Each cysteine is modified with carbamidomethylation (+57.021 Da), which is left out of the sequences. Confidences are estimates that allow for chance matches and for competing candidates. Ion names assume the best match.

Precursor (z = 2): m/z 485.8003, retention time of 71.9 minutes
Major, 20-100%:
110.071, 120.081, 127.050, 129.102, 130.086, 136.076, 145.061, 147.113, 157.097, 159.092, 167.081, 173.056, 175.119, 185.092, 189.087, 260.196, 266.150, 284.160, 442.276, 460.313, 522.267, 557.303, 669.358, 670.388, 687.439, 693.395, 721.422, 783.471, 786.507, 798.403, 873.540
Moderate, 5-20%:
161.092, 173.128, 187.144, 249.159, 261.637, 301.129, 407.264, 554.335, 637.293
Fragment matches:
- 147.113: y1 +K
- 260.196: y2 +L
- 460.313: y4 +SI
- 687.439: y6 +NL
- 786.507: y7 +V
- 873.540: y8 +S
- 185.092: b2 +PS
- 284.160: b3 +V
- 129.102: y1-H2O
- 130.086: y1-NH3
- 167.081: b2-H2O
- 266.150: b3-H2O
- 693.395: b7-H2O
- 157.097: a2
Suggested sequence: PSVNLSILK
ID confidence: 0.99
PTMs: none | Formula: C44H79N11O13 | Explained intensity: 47% | Backbone bonds with an ion: 6 of 8 | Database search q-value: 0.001 | Protein: Glutamate dehydrogenase (gdhA, C6EVR5) | Protein positions: 83-91 | Organism: Phaffia rhodozyma | Cleavage: one end was not made by the enzyme

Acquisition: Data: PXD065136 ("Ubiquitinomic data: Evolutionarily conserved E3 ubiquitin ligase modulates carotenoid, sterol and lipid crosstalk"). Organism: Phaffia rhodozyma. Conditions of this sample: strain: CBS 6938; genotype: wild type; material: cells; time: 12 h culture; extract: K-ε-GG ubiquitin remnant peptide enrichment. Digested with trypsin. Precursors were fragmented using HCD; instrument: Q Exactive HF-X.